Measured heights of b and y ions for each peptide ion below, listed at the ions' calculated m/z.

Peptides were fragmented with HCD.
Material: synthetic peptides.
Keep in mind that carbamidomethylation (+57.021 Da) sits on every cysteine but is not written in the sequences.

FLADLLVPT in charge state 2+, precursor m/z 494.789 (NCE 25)
```
- 217.118|999 [y2]
- 261.160|40 [b2]
- 316.187|27 [y3]
- 332.197|20 [b3]
- 447.224|37 [b4]
- 560.308|95 [b5]
- 673.392|156 [b6]
- 772.460|96 [b7]
```

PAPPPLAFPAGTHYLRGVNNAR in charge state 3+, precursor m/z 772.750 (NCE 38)
```
- 169.097|307 [b2]
- 175.119|241 [y1]
- 246.156|44 [y2]
- 266.150|61 [b3]
- 363.203|37 [b4]
- 474.242|29 [y4]
- 600.323|56 [y10(2+)]
- 630.332|97 [y6]
- 679.358|60 [y12(2+)]
- 714.876|90 [y13(2+)]
- 763.403|999 [y14(2+)]
- 836.937|410 [y15(2+)]
- 872.456|515 [y16(2+)]
- 872.470|515 [b17(2+)]
- 928.998|237 [y17(2+)]
- 977.524|783 [y18(2+)]
- 979.026|105 [b19(2+)]
- 1026.050|388 [y19(2+)]
- 1525.798|27 [y14]
```

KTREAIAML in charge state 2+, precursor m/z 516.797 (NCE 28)
```
- 132.102|250 [y1]
- 263.142|400 [y2]
- 334.180|32 [y3]
- 350.211|59 [b6(2+)]
- 385.730|450 [b7(2+)]
- 451.250|971 [b8(2+)]
- 515.294|20 [b4]
- 586.331|60 [b5]
- 699.415|349 [b6]
- 770.452|999 [b7]
- 803.444|21 [y7]
- 901.492|392 [b8]
- 904.492|114 [y8]
```

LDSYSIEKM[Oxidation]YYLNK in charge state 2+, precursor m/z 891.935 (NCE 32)
```
- 147.113|356 [y1]
- 229.118|670 [b2]
- 261.156|999 [y2]
- 316.150|629 [b3]
- 374.240|404 [y3]
- 537.303|275 [y4]
- 552.773|46 [y8(2+)]
- 566.246|175 [b5]
- 652.831|209 [y10(2+)]
- 700.366|196 [y5]
- 734.363|118 [y11(2+)]
- 777.879|296 [y12(2+)]
- 808.372|77 [b7]
- 835.393|152 [y13(2+)]
- 847.402|180 [y6]
- 936.467|93 [b8]
- 975.497|299 [y7]
- 1083.503|140 [b9]
- 1104.539|383 [y8]
- 1217.623|204 [y9]
- 1246.566|142 [b10]
- 1304.656|332 [y10]
- 1409.629|101 [b11]
```

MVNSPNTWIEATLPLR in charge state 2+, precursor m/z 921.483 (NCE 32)
```
- 175.119|162 [y1]
- 231.116|487 [b2]
- 288.203|21 [y2]
- 345.159|398 [b3]
- 385.256|681 [y3]
- 432.191|196 [b4]
- 498.340|225 [y4]
- 529.244|17 [b5]
- 599.388|237 [y5]
- 643.287|14 [b6]
- 670.425|415 [y6]
- 705.891|170 [y12(2+)]
- 744.334|22 [b7]
- 749.407|33 [y13(2+)]
- 799.467|720 [y7]
- 912.551|722 [y8]
- 930.414|27 [b8]
- 1043.498|13 [b9]
- 1098.631|477 [y9]
- 1172.541|9 [b10]
- 1199.678|247 [y10]
- 1313.721|171 [y11]
- 1410.774|999 [y12]
- 1497.806|193 [y13]
- 1611.849|162 [y14]
```

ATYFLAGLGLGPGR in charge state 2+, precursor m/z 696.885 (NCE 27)
```
- 173.092|45 [b2]
- 175.119|23 [y1]
- 232.140|9 [y2]
- 329.193|145 [y3]
- 336.155|171 [b3]
- 386.215|394 [y4]
- 399.235|3 [y9(2+)]
- 455.777|16 [y10(2+)]
- 483.224|183 [b4]
- 499.299|126 [y5]
- 529.311|25 [y11(2+)]
- 556.320|655 [y6]
- 596.308|111 [b5]
- 610.843|32 [y12(2+)]
- 667.345|59 [b6]
- 669.404|171 [y7]
- 724.366|58 [b7]
- 726.426|925 [y8]
- 797.463|999 [y9]
- 837.451|34 [b8]
- 894.472|38 [b9]
- 910.547|477 [y10]
- 1007.556|12 [b10]
- 1057.615|235 [y11]
- 1064.578|6 [b11]
- 1220.679|55 [y12]
```

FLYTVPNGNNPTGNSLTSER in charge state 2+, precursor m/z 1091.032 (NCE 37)
```
- 175.119|278 [y1]
- 261.160|791 [b2]
- 391.194|67 [y3]
- 424.223|116 [b3]
- 492.241|122 [y4]
- 525.271|123 [b4]
- 605.325|124 [y5]
- 692.357|104 [y6]
- 779.366|77 [y15(2+)]
- 806.400|92 [y7]
- 863.422|164 [y8]
- 964.469|78 [y9]
- 1061.522|659 [y10]
- 1175.565|141 [y11]
- 1346.630|159 [y13]
- 1460.672|78 [y14]
- 1557.725|999 [y15]
```

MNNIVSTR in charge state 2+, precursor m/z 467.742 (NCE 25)
```
- 175.119|28 [y1]
- 246.091|348 [b2]
- 276.167|36 [y2]
- 288.179|3 [y5(2+)]
- 345.201|13 [y6(2+)]
- 360.134|313 [b3]
- 363.199|349 [y3]
- 402.222|34 [y7(2+)]
- 462.267|999 [y4]
- 473.218|130 [b4]
- 572.286|20 [b5]
- 575.351|232 [y5]
- 659.318|3 [b6]
- 689.394|532 [y6]
- 803.437|242 [y7]
```